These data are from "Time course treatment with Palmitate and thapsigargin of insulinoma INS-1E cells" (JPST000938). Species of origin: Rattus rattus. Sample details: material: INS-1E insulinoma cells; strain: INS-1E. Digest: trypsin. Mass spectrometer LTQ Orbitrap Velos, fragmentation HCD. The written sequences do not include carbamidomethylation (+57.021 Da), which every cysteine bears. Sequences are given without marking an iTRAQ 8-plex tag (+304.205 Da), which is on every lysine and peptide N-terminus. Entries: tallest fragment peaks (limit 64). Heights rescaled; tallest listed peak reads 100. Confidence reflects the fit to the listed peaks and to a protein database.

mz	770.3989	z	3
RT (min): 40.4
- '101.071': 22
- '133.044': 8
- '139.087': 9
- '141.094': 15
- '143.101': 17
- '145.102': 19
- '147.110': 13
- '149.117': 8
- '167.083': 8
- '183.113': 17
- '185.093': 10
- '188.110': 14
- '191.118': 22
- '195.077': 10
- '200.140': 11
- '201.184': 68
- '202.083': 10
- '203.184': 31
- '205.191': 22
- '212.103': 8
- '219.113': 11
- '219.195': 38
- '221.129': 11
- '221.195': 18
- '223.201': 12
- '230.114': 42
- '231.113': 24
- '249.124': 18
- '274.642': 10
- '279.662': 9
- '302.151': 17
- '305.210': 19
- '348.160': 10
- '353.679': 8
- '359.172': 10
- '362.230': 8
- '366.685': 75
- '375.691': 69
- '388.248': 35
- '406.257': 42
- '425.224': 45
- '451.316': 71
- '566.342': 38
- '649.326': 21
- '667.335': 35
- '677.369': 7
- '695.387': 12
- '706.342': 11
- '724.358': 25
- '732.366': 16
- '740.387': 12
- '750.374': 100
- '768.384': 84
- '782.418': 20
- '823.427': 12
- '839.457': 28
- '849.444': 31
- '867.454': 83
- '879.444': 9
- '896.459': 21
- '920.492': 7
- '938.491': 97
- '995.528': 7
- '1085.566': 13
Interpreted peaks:
451.316: y1
566.342: y2
695.387: y3
782.418: y4
896.459: y5
995.528: y6
406.257: b1
667.335: b3
768.384: b4
867.454: b5
938.491: b6
1085.566: b7
677.369: y3-H2O
879.444: y5-NH3
649.326: b3-H2O
750.374: b4-H2O
849.444: b5-H2O
740.387: a4
839.457: a5
191.118: internal-AF-CO
202.083: internal-NS
212.103: internal-TQ-H2O
219.113: internal-AF
221.129: internal-FT-CO
230.114: internal-TQ
231.113: internal-FT-H2O
249.124: internal-FT
101.071: Q immonium
133.044: C(cam) immonium
305.210: whole tag
Best hit: TCTTVAFTQVNSEDK
Chance of being right: 99%
Not ruled out: nothing close
Theoretical neutral mass: 2308.1830 Da
Precursor error: -3.5 ppm
Neutral mass: 2308.175 Da
Stretches of unproven order: C2-T3, T8-Q9